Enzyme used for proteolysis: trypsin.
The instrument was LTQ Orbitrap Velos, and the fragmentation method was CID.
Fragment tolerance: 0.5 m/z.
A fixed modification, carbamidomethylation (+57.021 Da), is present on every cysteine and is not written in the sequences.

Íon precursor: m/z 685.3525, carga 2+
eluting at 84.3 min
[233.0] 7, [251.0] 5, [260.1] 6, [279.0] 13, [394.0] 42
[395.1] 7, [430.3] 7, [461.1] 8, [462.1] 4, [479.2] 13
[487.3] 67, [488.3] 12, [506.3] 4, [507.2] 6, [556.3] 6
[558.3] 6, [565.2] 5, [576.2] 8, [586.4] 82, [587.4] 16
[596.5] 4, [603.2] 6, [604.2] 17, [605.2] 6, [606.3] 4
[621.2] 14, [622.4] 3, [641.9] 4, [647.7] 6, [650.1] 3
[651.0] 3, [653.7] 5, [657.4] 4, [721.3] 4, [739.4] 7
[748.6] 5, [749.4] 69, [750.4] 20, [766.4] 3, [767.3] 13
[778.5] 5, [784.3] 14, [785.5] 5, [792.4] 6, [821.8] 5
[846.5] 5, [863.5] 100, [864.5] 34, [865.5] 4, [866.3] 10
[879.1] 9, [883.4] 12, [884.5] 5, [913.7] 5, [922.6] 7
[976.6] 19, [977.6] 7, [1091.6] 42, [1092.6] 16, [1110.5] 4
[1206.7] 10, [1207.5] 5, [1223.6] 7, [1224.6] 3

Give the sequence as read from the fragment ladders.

The precursor appears at m/z 685.3525 with charge 2+; its neutral mass is 1368.690 Da.

The y ions, taken from the C-terminus, build up from water plus a proton (19.018):
y2 260.1: +241.1 = tentatively K/Q + L/I, order unknown
y4 430.3: +170.2 = tentatively A + V, or G + L/I, order unknown
y5 487.3: +57.0 = G
y6 586.4: +99.1 = V
y7 749.4: +163.0 = Y
y8 863.5: +114.1 = N
y9 976.6: +113.1 = L/I
y10 1091.6: +115.0 = D
y11 1206.7: +115.1 = D
From the final y ion to the whole peptide (MH+): 163.0 = Y

Take a proton (1.007) as the start and read the b series from the N-terminus:
b2 279.0: +278.0 = tentatively D + Y, or F + M, or M + M(+15.99), order unknown
b3 394.0: +115.0 = D
b4 507.2: +113.2 = L/I
b5 621.2: +114.0 = N
b6 784.3: +163.1 = Y
b7 883.4: +99.1 = V
b(n) 1110.5: +227.1 = tentatively A + R, or K/Q + V, or L/I + N, order unknown
b(n) 1223.6: +113.1 = L/I
How far from the last b ion to MH+ minus water? 128.1 = K/Q

From these steps alone: YDDLNYVG[gap 170.2]L(K/Q). Each L may be isoleucine.

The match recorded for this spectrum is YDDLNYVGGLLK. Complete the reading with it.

- GL: calculated 170.106, observed 170.2
Calculated mass 1368.693 Da; observed 1368.690 Da.

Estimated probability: 0.99
Fragment assignments: 251.0: a2, 260.1: y2, 279.0: b2, 394.0: b3, 395.1: b3 iso1, 430.3: y4, 479.2: a4, 487.3: y5, 488.3: y5 iso1, 507.2: b4, 586.4: y6, 587.4: y6 iso1, 603.2: b5-H2O, 604.2: b5-NH3, 605.2: b5-NH3 iso1, 621.2: b5, 622.4: b5 iso1, 749.4: y7, 750.4: y7 iso1, 766.4: b6-H2O, 767.3: b6-NH3, 784.3: b6, 785.5: b6 iso1, 846.5: y8-NH3, 863.5: y8, 864.5: y8 iso1, 866.3: b7-NH3, 883.4: b7, 884.5: b7 iso1, 976.6: y9, 977.6: y9 iso1, 1091.6: y10, 1092.6: y10 iso1, 1110.5: b10, 1206.7: y11, 1207.5: y11 iso1, 1223.6: b11, 1224.6: b11 iso1